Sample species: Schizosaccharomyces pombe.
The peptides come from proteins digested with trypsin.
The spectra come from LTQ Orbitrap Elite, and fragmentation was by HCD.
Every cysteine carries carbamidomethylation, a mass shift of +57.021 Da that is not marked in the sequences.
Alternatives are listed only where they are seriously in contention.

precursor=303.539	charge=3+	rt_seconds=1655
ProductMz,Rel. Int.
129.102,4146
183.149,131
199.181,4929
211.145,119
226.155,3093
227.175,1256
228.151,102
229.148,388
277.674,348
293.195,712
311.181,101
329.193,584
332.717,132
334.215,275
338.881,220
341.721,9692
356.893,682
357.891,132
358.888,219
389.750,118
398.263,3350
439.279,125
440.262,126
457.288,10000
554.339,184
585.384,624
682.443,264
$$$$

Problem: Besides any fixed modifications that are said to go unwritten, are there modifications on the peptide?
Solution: No, none to report.

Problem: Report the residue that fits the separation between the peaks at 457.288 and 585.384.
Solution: The match is lysine (K): gap 128.096, residue mass 128.095.

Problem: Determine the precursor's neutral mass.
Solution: Multiplying (m/z − 1.00728) by 3 gives a neutral mass of 907.595 Da.

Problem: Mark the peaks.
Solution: y4 457.29, y6++ 341.72, a2 199.18, y1-H2O 129.10, y7++ 398.26, internal PK 226.16, b2 227.18, y5++ 293.20, y5 585.38, y4++ 229.15, internal LP-CO 183.15, y4-NH3 440.26, y4-H2O 439.28, internal LP 211.15, y7-NH3++ 389.75, y6+++ 228.15, internal PGR 311.18

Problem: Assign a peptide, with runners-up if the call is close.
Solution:
#1 ILPKPGRK: 0.99